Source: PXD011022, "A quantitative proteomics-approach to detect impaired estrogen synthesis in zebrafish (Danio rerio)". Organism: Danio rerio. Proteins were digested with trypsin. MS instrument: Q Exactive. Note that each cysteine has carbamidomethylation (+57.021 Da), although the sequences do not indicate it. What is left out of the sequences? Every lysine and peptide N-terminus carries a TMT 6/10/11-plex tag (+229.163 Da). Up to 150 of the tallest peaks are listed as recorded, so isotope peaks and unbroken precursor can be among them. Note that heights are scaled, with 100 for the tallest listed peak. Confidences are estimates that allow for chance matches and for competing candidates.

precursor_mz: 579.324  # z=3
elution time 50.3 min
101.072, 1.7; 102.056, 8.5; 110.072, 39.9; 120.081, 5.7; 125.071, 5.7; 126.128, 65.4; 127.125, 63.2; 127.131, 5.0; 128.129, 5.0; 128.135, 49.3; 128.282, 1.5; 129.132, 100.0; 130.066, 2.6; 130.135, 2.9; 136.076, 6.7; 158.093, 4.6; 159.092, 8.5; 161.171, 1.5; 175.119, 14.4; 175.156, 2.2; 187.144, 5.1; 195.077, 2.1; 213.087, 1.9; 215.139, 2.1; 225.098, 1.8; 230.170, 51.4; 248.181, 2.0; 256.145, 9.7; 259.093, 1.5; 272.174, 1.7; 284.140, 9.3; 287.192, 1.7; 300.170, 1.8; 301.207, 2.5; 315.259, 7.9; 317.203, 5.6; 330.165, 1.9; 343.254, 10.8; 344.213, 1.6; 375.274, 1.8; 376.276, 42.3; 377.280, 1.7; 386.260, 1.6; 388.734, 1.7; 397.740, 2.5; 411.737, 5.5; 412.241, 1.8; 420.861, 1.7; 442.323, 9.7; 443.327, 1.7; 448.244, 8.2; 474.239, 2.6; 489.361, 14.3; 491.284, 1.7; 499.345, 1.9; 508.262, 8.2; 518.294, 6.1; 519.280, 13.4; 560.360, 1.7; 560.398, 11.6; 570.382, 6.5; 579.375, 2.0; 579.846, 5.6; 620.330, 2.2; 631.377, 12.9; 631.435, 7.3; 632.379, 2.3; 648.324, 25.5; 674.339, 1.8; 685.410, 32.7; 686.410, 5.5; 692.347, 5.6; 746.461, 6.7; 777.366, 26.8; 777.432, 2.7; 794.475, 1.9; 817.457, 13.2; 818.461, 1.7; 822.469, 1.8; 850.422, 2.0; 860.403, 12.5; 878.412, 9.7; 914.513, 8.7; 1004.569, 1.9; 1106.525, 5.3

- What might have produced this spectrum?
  {"LVQDHPWLLTER": "very strong, 99%"}

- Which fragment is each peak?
  imm(Q) at 101.072; imm(E) at 102.056; imm(H) at 110.072; reporter ion at 126.128; reporter ion at 127.125; reporter ion at 127.131; reporter ion at 128.129; reporter ion at 128.135; reporter ion at 129.132; reporter ion at 130.135; y1-NH3+ at 158.093; imm(W) at 159.092; y1+ at 175.119; tag ion at 230.170; a1+ at 315.259; b1+ at 343.254; b5++ at 411.737; b5++ iso1 at 412.241; b2+ at 442.323; b2+ iso1 at 443.327; y4+ at 518.294; b3+ at 570.382; y5+ at 631.377; y5+ iso1 at 632.379; b4+ at 685.410; b4+ iso1 at 686.410; a5+ at 794.475; y6+ at 817.457; y6+ iso1 at 818.461; b5+ at 822.469; y7+ at 914.513

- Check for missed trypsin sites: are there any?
  Zero.

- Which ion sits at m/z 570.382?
  m/z 570.382 = b3+; the first 3 residues (LVQ), charge 1+.

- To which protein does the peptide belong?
  ATP-citrate synthase isoform X1 (aclya, A0AC58ILN4), residues 43 to 54.

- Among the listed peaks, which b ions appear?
  b1, b2, b3, b4 and b5.